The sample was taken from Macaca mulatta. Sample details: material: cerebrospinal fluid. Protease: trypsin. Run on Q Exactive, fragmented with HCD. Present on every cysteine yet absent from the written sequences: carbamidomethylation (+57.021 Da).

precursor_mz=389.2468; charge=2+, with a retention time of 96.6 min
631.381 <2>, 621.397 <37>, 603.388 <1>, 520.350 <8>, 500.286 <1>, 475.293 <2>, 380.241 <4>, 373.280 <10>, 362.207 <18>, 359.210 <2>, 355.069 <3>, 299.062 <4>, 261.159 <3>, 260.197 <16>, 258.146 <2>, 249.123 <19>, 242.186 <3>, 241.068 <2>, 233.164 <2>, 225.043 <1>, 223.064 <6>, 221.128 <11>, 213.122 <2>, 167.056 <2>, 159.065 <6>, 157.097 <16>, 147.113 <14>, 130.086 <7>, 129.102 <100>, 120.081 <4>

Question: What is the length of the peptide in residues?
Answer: 7 amino acid residues.

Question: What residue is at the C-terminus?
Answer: Lysine (K)

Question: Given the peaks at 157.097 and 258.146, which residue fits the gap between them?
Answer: A gap of 101.049 fits threonine (T), residue mass 101.048.

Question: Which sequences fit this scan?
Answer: GVTFLLK [confident, 99%]

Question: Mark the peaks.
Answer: 129.10 = a2; 621.40 = y5; 249.12 = int TF; 362.21 = int TFL; 157.10 = b2; 260.20 = y2; 147.11 = y1; 221.13 = int TF-CO; 373.28 = y3; 520.35 = y4; 130.09 = y1-NH3; 120.08 = immonium F; 380.24 = parent-H2O++; 261.16 = int FL; 242.19 = y2-H2O; 258.15 = b3; 631.38 = b6; 233.16 = int FL-CO; 475.29 = int TFLL; 603.39 = y5-H2O; 500.29 = b5-H2O

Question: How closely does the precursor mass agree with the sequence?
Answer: The calculated m/z comes out at 389.2471, for an error of -0.7 ppm.

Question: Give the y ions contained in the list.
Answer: y1, y2, y3, y4 and y5.